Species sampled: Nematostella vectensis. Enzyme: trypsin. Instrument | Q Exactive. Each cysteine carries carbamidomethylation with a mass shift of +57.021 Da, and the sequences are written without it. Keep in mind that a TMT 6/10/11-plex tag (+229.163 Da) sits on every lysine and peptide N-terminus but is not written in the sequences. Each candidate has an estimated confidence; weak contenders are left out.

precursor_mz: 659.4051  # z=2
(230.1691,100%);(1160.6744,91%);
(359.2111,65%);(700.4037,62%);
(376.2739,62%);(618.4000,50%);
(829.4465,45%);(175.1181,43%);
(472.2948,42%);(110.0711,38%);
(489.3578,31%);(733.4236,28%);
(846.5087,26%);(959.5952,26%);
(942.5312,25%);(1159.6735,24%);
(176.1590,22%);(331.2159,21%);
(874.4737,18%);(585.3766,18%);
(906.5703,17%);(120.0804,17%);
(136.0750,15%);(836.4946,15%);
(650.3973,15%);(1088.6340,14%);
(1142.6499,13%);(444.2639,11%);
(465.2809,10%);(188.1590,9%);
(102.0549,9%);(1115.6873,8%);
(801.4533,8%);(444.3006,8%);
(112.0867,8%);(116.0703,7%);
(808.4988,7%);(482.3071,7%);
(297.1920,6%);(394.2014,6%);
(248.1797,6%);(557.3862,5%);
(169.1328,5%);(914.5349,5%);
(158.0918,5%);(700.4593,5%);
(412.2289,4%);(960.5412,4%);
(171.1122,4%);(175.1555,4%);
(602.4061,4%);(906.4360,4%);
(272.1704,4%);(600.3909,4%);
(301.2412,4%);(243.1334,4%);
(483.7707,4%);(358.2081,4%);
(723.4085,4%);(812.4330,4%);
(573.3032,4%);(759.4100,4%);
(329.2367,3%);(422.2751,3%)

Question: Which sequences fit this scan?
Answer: ELLDEIK (0.99)

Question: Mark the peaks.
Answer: 102.0549 (imm(E)) | 230.1691 (tag ion) | 243.1334 (internal EI) | 331.2159 (a1) | 358.2081 (y4-H2O++) | 359.2111 (b1) | 376.2739 (y1) | 444.3006 (a2) | 472.2948 (b2) | 489.3578 (y2) | 557.3862 (a3) | 585.3766 (b3) | 600.3909 (y3-H2O) | 618.4000 (y3) | 650.3973 (p-H2O++) | 700.4037 (b4) | 733.4236 (y4) | 801.4533 (a5) | 829.4465 (b5) | 846.5087 (y5) | 914.5349 (a6) | 942.5312 (b6) | 959.5952 (y6)

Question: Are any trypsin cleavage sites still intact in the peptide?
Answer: There are none.